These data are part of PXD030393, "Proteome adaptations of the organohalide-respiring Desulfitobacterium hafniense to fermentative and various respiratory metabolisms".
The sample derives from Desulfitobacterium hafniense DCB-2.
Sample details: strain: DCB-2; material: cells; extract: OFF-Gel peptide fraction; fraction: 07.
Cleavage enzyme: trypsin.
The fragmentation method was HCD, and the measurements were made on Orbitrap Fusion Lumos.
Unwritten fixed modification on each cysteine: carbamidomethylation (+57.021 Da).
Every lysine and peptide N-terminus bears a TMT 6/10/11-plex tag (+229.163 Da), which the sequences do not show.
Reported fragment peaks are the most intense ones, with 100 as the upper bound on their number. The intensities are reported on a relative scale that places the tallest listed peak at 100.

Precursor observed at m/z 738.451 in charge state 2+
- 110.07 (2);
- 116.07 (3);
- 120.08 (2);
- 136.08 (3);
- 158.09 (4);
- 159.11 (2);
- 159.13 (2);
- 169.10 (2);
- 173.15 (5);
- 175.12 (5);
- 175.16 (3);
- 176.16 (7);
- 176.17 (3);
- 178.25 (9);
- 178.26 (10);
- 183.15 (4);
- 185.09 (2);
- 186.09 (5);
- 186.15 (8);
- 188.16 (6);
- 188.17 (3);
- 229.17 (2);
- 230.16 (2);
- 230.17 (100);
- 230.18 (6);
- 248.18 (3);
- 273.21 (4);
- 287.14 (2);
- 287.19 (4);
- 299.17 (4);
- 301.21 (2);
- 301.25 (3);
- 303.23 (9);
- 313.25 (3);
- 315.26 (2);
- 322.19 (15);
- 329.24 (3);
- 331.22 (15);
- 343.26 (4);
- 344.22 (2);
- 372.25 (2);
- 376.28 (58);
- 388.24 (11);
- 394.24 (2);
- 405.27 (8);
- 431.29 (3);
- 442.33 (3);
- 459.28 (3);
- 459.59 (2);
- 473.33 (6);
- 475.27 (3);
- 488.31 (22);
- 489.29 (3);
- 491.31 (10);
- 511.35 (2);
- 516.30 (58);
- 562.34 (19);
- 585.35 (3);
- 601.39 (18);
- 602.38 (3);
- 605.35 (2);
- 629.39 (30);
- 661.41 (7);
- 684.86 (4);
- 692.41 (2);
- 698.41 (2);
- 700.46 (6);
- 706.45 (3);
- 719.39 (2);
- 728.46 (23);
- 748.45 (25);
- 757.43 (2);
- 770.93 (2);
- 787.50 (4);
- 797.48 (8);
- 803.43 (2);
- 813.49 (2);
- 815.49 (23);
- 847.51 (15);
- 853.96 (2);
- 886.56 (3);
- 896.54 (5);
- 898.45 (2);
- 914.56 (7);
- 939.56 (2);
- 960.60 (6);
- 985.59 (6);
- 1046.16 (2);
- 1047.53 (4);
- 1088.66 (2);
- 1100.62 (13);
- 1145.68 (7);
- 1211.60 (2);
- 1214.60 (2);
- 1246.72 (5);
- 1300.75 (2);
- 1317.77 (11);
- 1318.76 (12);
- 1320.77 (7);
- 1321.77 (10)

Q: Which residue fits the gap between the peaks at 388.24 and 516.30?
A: A difference of 128.06 is observed; it matches glutamine (Q), residue mass 128.06.

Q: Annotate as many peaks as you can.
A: 376.28 is y1+ +K | 491.31 is y2+ +D | 562.34 is y3+ +A | 661.41 is y4+ +V | 748.45 is y5+ +S | 847.51 is y6+ +V | 960.60 is y7+ +I | 1088.66 is y8+ +Q | 1145.68 is y9+ +G | 331.22 is b1+ +T | 388.24 is b2+ +G | 516.30 is b3+ +Q | 629.39 is b4+ +I | 728.46 is b5+ +V | 815.49 is b6+ +S | 914.56 is b7+ +V | 985.59 is b8+ +A | 1100.62 is b9+ +D | 797.48 is b6-H2O+ | 896.54 is b7-H2O+ | 303.23 is a1+ | 488.31 is a3+ | 601.39 is a4+ | 700.46 is a5+ | 787.50 is a6+ | 886.56 is a7+ | 158.09 is internal GQ-CO | 186.09 is internal GQ | 299.17 is internal GQI | 230.17 is whole tag

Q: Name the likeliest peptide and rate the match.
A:
#1 TGQIVSVADK [99%]

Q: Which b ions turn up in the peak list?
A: b1, b2, b3, b4, b5, b6, b7, b8 and b9.

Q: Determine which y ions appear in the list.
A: y1, y2, y3, y4, y5, y6, y7, y8 and y9.